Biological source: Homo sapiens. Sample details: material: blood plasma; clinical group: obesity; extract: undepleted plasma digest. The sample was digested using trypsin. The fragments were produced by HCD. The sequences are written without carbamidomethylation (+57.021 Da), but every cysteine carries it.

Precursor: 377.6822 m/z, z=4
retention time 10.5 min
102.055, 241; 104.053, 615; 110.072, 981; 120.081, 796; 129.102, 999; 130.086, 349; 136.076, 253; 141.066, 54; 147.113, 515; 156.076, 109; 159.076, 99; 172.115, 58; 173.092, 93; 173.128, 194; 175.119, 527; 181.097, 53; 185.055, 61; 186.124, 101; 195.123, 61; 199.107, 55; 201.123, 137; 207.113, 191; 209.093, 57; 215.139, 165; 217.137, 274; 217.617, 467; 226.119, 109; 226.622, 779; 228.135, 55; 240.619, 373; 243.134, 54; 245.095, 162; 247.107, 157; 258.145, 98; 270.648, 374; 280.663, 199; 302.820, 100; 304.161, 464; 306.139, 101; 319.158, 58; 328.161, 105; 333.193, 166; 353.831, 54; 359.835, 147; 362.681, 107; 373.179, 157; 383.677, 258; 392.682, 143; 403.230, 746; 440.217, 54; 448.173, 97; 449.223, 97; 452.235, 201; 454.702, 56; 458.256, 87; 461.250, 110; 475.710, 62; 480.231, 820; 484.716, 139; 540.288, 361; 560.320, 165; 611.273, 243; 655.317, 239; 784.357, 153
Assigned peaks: {"175.119": "y1", "304.161": "y2", "403.230": "y3", "540.288": "y4", "270.648": "y4^2+", "655.317": "y5", "328.161": "y5^2+", "784.357": "y6", "392.682": "y6^2+", "449.223": "y7^2+", "480.231": "b4", "240.619": "b4^2+", "611.273": "b5", "306.139": "b5^2+", "362.681": "b6^2+", "484.716": "b8^2+", "319.158": "y5-H2O^2+", "383.677": "y6-H2O^2+", "440.217": "y7-H2O^2+", "475.710": "b8-H2O^2+", "102.055": "a1", "452.235": "a4", "373.179": "precursor-H2O^4+", "215.139": "int(LE-CO)", "243.134": "int(LE)", "104.053": "Imm-M", "110.072": "Imm-H"}
Top candidate: ERGHMLEN[Deamidated]HVER
Probability correct: 0.99
PTMs: deamidation on N8 | Theoretical neutral mass: 1506.6998 Da | Precursor mass error: -0.0 ppm | Share of listed intensity explained: 51% | Protein: Inter-alpha-trypsin inhibitor heavy chain H1 (ITIH1, P19827) | Location: 553-564 | Organism: Homo sapiens | Residues the ladder does not order: E1-H4